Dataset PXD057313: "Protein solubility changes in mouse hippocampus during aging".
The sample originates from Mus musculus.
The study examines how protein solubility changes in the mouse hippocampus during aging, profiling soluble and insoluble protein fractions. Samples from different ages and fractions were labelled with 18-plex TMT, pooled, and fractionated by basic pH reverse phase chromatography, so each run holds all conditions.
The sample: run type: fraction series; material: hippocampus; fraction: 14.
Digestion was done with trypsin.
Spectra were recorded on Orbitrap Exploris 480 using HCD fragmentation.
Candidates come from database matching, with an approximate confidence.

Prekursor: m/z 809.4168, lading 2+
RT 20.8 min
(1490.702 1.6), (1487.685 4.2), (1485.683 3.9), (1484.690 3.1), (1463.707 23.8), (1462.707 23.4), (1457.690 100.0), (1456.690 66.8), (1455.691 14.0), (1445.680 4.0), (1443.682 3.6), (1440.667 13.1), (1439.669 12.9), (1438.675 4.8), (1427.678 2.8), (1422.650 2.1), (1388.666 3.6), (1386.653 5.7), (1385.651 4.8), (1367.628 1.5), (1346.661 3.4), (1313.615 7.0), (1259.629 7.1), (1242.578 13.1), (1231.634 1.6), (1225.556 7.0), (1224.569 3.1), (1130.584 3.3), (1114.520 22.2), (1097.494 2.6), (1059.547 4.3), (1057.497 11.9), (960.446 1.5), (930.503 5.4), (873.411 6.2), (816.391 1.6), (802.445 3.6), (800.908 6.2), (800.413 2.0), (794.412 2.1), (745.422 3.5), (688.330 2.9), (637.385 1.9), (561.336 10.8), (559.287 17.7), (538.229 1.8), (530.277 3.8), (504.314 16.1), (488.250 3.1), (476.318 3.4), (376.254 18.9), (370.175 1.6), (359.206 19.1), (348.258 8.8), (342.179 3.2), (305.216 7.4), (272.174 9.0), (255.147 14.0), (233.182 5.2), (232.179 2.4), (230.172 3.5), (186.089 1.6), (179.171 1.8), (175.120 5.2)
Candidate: (+304.21)-AQGPSGQEAESPR (confident)
Modified residues: a TMTpro tag on the N-terminus
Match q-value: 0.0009
Protein's organism: Mus musculus
Measured neutral mass: 1616.819 Da
Marked peaks:
1114.520  y11
359.206  y3
376.254  b1
559.287  y5
504.314  b2
255.147  y2-NH3
1242.578  y12
1057.497  y10
561.336  b3
272.174  y2
348.258  a1
305.216  tag ion
1259.629  b10
1225.556  y12-NH3
873.411  y8
800.908  parent-NH3++
930.503  b7
175.120  y1
1059.547  b8
802.445  b6
745.422  b5
1346.661  b11
476.318  a2
1130.584  b9
342.179  y3-NH3
488.250  y4
1224.569  y12-H2O
688.330  y6
1097.494  y11-NH3
800.413  parent-H2O++
186.089  int(QG)
1231.634  a10
370.175  int(QGPS)
816.391  y7
960.446  y9